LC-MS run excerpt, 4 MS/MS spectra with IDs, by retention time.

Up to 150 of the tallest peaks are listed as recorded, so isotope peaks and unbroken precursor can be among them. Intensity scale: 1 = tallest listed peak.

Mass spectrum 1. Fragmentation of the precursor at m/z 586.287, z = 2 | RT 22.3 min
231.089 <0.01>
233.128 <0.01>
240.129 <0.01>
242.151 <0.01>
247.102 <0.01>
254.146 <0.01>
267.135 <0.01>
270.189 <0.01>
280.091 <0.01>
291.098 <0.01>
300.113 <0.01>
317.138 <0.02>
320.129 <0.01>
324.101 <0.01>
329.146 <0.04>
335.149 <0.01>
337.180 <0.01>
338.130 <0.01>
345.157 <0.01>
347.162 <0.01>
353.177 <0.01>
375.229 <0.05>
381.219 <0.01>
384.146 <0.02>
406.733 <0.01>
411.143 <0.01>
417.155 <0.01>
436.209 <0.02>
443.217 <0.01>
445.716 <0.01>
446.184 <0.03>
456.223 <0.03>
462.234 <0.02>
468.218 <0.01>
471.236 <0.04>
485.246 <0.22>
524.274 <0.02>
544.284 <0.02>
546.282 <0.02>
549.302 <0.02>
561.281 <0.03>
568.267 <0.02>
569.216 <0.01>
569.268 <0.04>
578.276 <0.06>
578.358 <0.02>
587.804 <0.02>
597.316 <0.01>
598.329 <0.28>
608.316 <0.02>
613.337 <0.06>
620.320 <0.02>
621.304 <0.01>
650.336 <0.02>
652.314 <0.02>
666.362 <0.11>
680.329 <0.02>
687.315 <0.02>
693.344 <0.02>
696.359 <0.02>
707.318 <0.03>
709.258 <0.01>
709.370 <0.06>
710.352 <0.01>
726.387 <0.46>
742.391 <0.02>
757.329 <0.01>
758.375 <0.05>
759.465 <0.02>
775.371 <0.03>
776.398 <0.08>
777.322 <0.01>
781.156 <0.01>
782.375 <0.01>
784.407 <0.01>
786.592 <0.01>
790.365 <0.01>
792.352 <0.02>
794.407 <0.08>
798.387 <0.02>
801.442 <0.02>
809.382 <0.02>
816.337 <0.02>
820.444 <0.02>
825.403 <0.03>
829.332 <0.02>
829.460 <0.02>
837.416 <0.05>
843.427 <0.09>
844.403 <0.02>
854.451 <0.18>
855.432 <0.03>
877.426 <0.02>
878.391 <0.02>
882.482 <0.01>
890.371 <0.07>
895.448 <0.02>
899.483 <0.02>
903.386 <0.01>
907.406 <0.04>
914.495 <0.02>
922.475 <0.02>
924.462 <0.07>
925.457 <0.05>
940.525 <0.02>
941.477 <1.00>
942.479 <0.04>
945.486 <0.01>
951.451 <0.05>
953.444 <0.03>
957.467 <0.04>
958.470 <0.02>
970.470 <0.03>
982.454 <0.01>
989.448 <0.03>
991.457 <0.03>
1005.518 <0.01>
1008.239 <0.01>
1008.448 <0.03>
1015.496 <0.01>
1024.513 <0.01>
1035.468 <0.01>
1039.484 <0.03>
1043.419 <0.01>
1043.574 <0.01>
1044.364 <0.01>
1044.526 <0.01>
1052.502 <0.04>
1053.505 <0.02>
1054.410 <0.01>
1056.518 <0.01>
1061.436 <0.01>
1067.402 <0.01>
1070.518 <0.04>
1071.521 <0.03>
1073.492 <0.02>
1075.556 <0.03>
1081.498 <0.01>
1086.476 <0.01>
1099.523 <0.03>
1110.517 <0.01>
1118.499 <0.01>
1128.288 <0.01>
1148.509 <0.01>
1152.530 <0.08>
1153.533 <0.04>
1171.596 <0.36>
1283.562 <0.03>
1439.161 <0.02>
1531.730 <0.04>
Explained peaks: 329.146 y2; 485.246 y3; 598.329 y4; 726.387 y5; 854.451 y6; 941.477 y7; 471.236 y7++; 1070.518 y8; 446.184 b4; 843.427 b7; 468.218 y3-NH3; 837.416 y6-NH3; 462.234 y7-H2O++; 1052.502 y8-H2O; 300.113 b3-H2O; 989.448 b8-NH3; 242.151 int(QI); 270.189 int(IR); 942.479 y7 isotope; 1053.505 y8-H2O isotope; 1071.521 y8 isotope
Putative peptide: TESQQIRYF - 99%
Intensity explained: 46%
Measured neutral mass: 1170.559 Da
Residues the ladder does not order: Y8-F9

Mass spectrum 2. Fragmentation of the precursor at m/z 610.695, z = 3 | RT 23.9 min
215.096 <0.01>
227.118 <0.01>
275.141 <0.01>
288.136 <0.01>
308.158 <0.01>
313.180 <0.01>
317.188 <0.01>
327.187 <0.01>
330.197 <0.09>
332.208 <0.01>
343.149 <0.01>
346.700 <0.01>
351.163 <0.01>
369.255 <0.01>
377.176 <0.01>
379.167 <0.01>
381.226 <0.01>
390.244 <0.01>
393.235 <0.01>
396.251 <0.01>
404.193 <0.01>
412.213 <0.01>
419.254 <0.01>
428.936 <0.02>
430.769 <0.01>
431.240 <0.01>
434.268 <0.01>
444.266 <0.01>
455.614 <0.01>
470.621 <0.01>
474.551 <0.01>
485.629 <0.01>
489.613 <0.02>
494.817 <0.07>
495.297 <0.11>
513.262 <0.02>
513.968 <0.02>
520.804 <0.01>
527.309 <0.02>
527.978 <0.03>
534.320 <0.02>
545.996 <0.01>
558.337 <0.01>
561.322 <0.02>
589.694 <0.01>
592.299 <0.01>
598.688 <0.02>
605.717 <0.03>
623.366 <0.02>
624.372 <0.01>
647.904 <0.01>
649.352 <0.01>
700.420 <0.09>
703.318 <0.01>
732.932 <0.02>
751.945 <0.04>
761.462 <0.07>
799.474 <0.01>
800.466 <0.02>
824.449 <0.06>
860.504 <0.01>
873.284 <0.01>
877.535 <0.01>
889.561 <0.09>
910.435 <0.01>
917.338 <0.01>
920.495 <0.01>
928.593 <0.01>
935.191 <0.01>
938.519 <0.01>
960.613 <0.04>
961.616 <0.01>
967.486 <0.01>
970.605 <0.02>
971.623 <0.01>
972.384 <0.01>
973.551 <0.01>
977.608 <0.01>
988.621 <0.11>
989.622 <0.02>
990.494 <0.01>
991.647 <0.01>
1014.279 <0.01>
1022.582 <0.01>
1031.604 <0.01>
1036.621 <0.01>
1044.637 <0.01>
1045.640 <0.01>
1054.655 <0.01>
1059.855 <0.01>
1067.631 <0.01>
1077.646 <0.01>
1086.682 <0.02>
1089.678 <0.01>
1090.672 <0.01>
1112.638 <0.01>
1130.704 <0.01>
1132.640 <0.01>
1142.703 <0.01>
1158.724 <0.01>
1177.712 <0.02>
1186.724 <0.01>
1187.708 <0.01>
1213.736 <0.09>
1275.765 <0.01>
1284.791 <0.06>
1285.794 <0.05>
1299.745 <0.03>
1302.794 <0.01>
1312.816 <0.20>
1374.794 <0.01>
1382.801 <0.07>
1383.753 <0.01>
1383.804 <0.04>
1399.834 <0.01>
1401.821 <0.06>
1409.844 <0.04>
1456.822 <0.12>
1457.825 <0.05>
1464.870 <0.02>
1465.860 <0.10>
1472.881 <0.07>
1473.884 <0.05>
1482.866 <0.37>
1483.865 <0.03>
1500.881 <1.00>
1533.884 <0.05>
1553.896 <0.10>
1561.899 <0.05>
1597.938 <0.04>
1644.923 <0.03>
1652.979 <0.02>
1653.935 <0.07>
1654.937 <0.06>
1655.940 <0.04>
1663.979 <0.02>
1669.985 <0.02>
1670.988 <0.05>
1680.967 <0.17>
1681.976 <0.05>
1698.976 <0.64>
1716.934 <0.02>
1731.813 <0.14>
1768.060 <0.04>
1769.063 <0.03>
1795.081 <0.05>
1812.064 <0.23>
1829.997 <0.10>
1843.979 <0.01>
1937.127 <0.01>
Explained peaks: 330.197 y3; 431.240 y4; 369.255 b3; 317.188 b5++; 761.462 b6; 381.226 b6++; 889.561 b7; 988.621 b8; 494.817 b8++; 1213.736 b10; 1312.816 b11; 1399.834 b12; 700.420 b12++; 1500.881 b13; 1597.938 b14; 799.474 b14++; 1698.976 b15; 824.449 y8-H2O; 800.466 y14-H2O++; 970.605 b8-H2O; 647.904 b11-H2O++; 1382.801 b12-NH3; 1482.866 b13-H2O; 1680.967 b15-H2O; 1284.791 a11; 1472.881 a13; 1670.988 a15; 412.213 int(PQVS); 513.262 int(PQVST); 971.623 b8-H2O isotope; 989.622 b8 isotope; 1285.794 a11 isotope; 1383.804 b12-NH3 isotope; 1473.884 a13 isotope; 1483.865 b13-H2O isotope; 1681.976 b15-H2O isotope
Putative peptide: LVRYTKKVPQVSTPTL - 99%
Intensity explained: 60%
Measured neutral mass: 1829.063 Da
Residues the ladder does not order: L1-R3, Y4-T5, P9-Q10

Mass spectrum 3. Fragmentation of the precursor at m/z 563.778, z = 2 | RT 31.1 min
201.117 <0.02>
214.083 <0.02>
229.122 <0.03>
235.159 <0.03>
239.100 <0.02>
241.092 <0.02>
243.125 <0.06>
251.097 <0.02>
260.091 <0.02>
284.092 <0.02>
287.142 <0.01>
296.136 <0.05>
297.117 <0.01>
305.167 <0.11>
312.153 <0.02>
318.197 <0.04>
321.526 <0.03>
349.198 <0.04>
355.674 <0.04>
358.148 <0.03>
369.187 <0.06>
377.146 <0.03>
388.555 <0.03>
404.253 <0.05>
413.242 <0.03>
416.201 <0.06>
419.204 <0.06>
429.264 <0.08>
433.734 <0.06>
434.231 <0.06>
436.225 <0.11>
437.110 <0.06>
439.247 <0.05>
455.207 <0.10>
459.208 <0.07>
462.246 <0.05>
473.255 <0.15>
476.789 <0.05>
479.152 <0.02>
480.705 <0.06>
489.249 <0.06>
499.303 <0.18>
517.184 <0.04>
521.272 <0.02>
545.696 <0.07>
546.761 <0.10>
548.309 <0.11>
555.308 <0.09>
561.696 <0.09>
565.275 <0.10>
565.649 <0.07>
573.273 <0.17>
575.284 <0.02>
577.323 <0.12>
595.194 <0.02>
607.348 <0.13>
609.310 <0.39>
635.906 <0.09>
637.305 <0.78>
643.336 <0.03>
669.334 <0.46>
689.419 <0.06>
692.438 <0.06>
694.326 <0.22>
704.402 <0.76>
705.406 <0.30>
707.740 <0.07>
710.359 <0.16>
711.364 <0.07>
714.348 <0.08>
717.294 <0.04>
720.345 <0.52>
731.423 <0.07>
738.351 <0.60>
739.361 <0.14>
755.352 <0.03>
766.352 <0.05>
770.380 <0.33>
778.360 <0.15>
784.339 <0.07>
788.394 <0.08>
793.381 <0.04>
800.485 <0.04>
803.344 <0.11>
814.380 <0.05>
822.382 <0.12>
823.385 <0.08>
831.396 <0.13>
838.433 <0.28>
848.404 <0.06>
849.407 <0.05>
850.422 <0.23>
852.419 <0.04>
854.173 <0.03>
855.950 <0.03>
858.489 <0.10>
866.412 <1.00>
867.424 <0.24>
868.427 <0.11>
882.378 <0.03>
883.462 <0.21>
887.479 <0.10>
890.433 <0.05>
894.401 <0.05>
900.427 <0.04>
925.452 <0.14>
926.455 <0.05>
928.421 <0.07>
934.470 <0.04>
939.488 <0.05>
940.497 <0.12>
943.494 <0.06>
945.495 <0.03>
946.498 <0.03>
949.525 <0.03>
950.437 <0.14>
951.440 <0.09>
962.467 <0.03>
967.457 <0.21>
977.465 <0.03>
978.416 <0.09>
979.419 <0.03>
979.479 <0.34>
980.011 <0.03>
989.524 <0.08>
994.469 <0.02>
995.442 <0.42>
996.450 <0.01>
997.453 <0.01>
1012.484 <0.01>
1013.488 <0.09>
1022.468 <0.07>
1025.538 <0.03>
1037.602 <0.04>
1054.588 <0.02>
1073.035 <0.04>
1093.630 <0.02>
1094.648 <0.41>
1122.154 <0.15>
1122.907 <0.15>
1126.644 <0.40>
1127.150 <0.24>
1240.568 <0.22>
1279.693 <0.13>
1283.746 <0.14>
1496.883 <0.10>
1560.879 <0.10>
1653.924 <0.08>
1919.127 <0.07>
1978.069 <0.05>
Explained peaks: 979.479 y8; 419.204 b3; 637.305 b5; 738.351 b6; 866.412 b7; 995.442 b8; 720.345 b6-H2O; 848.404 b7-H2O; 978.416 b8-NH3; 609.310 a5; 710.359 a6; 967.457 a8; 711.364 a6 isotope; 739.361 b6 isotope; 849.407 b7-H2O isotope; 867.424 b7 isotope; 868.427 b7 2nd isotope; 979.419 b8-NH3 isotope; 996.450 b8 isotope; 997.453 b8 2nd isotope
Putative peptide: FRDAFTQEL - 98%
Intensity explained: 32%
Measured neutral mass: 1125.541 Da
Residues the ladder does not order: R2-D3, A4-F5

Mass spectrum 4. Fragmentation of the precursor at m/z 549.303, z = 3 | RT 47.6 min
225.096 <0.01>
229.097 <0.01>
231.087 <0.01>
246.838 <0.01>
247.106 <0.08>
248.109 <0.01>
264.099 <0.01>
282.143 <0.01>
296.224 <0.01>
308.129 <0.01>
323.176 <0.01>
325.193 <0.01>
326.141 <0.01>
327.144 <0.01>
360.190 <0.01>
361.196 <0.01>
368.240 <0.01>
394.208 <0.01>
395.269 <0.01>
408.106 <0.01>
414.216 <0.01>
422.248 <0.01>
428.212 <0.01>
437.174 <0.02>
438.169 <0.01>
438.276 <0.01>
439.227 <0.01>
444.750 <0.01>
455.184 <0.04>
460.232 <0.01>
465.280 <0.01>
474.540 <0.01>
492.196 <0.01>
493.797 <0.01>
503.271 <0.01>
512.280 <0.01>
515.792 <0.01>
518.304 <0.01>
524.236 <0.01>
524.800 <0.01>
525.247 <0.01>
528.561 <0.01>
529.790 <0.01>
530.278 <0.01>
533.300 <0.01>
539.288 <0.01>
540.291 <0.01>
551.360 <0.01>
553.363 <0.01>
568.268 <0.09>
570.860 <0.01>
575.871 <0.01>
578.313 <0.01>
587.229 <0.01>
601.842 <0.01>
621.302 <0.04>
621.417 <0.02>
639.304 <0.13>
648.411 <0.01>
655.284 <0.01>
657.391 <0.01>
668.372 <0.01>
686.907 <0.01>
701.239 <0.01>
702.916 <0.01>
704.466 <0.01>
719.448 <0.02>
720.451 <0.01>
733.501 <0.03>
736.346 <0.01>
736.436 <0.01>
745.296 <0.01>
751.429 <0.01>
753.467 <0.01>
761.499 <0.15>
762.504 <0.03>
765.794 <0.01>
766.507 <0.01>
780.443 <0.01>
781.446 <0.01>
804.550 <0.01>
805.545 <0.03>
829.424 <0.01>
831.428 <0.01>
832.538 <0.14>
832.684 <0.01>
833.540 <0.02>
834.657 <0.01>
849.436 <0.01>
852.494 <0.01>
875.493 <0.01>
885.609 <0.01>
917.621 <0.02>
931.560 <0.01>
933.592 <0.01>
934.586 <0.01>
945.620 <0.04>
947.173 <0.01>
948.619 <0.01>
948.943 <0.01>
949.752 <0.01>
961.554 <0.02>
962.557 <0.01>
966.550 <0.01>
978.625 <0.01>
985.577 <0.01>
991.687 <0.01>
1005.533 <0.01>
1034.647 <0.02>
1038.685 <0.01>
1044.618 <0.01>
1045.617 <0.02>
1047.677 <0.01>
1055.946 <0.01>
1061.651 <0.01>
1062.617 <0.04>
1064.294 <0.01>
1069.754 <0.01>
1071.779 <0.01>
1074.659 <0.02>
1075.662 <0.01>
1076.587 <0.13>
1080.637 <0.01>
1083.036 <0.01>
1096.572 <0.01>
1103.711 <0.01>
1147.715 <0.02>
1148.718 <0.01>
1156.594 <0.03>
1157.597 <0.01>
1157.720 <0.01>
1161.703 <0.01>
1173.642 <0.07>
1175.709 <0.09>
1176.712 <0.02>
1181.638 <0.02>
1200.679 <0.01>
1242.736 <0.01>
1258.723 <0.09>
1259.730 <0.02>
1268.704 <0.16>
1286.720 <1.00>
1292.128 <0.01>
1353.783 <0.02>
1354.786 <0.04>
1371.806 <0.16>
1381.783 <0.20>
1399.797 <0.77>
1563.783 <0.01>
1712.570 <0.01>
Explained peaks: 247.106 y2; 360.190 y3; 225.096 b2; 326.141 b3; 455.184 b4; 568.268 b5; 639.304 b6; 736.346 b7; 849.436 b8; 1005.533 b9; 503.271 b9++; 1076.587 b10; 1173.642 b11; 1286.720 b12; 1399.797 b13; 229.097 y2-H2O; 780.443 y7-NH3; 1061.651 y10-NH3; 702.916 y13-NH3++; 308.129 b3-H2O; 437.174 b4-H2O; 621.302 b6-H2O; 831.428 b8-H2O; 529.790 b10-H2O++; 530.278 b10-NH3++; 1156.594 b11-NH3; 578.313 b11-H2O++; 1268.704 b12-H2O; 1381.783 b13-H2O; 1258.723 a12; 1371.806 a13; 325.193 int(RAP); 438.276 int(APLR); 648.411 int(PLRAPL); 248.109 y2 isotope; 327.144 b3 isotope; 361.196 y3 isotope; 781.446 y7-NH3 isotope; 1157.597 b11-NH3 isotope; 1259.730 a12 isotope
Putative peptide: SHTELAPLRAPLIPM - 99%
Intensity explained: 70%
Measured neutral mass: 1644.887 Da
Residues the ladder does not order: S1-H2, P14-M15

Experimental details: The analysed material came from Homo sapiens. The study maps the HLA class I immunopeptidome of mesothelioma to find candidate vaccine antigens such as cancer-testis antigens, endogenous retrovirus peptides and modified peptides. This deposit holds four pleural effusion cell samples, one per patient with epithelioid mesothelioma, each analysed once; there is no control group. Protease treatment was omitted before the peptides were measured. For these measurements the instrument was Bruker Daltonics timsTOF series.